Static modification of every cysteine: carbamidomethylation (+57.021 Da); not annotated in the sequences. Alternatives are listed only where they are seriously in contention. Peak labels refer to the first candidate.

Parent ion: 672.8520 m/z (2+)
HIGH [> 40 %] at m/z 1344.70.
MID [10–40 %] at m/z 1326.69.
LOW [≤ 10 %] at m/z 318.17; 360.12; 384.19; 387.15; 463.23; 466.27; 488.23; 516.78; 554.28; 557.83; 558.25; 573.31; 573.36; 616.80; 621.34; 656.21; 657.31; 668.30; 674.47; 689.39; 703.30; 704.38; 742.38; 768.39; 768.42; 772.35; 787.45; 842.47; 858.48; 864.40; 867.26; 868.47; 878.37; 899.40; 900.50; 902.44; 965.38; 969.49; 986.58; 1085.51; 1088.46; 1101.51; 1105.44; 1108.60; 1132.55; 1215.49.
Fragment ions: 573.36 y5; 787.45 y7 +VD; 858.48 y8 +A; 986.58 y9 +K; 557.83 y10++ +Q; 558.25 b5; 657.31 b6 +V; 772.35 b7 +D; 1085.51 b10 +EAL; 1344.70 p
Best candidate: DDQKAVDEALIK
Confidence in the match: highly likely
Modifications: none; Molecular formula: C57H97N15O22; Calculated monoisotopic mass: 1343.6933 Da; Mass error: -2.8 ppm; Intensity explained: 60%; Bonds covered: 7 of 11; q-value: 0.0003; Residues the ladder does not order: E8-L10, I11-K12

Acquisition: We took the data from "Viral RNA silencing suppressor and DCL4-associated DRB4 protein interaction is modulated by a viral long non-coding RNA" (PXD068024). Source species: Nicotiana benthamiana. Sample details: material: leaf; treatment: TurboID-EYFP-p14 (bait); extract: streptavidin enrichment of biotinylated proteins; dose: 200 µM biotin; time: 40 h post-infiltration plus 6 h biotin; method: timsTOF Pro 2, DDA. The protease here was trypsin.